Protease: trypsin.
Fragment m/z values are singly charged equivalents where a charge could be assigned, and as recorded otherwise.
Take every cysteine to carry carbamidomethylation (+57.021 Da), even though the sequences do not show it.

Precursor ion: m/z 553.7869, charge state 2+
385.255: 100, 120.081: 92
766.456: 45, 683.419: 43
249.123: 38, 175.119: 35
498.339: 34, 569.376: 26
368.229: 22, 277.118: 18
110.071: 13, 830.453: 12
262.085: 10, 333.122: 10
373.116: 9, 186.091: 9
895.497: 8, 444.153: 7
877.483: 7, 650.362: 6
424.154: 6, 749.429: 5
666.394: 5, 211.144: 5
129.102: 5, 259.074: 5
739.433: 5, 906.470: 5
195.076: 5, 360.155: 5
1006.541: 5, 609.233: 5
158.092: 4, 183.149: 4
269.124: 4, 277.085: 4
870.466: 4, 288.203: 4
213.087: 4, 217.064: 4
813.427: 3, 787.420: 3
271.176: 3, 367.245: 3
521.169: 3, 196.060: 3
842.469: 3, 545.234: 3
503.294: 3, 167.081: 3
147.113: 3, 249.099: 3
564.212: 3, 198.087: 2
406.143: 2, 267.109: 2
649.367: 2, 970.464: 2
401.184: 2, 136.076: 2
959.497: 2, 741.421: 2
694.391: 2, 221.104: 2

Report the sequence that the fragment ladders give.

At charge 2+, a precursor m/z of 553.7869 gives a neutral mass of 1105.559 Da.

The y ions, taken from the C-terminus, build up from water plus a proton (19.018):
y1 175.119: +156.101 = R
y2 288.203: +113.084 = L/I
y3 385.255: +97.052 = P
y4 498.339: +113.084 = L/I
y5 569.376: +71.037 = A
y6 683.419: +114.043 = N
y7 830.453: +147.034 = M(+15.99)
y8 959.497: +129.044 = E
Final y -> MH+: 147.07 = F

b series (read from the N-terminus; start 1.007, a proton):
b2 277.118: +276.111 = a gap (could be E + F, in either order)
b3 424.154: +147.036 = M(+15.99)
b5 609.233: +185.079 = a gap (could be A + N, or G + Q, in either order)

Matched to FEM[+15.9949]NAIPLR, 1105.559 Da calc. The mass differences alone cannot distinguish L from I.

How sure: 99%
Annotated peaks:
immonium F 120.08
y1-NH3 158.09
y1 175.12
internal IP-CO 183.15
internal IP 211.14
a2 249.12
internal EM[+15.9949]-H2O 259.07
internal M[+15.9949]N 262.09
y2-NH3 271.18
internal EM[+15.9949] 277.09
b2 277.12
y2 288.20
internal M[+15.9949]NA 333.12
b3-CH4SO 360.16
y3-H2O 367.25
y3-NH3 368.23
y3 385.26
b3-H2O 406.14
b3 424.15
y4 498.34
b4-NH3 521.17
b5-CH4SO 545.23
y5 569.38
b5 609.23
y6-NH3 666.39
y6 683.42
y7-CH4SO 766.46
y7-NH3 813.43
y7 830.45
y8-CH4SO 895.50
y8 959.50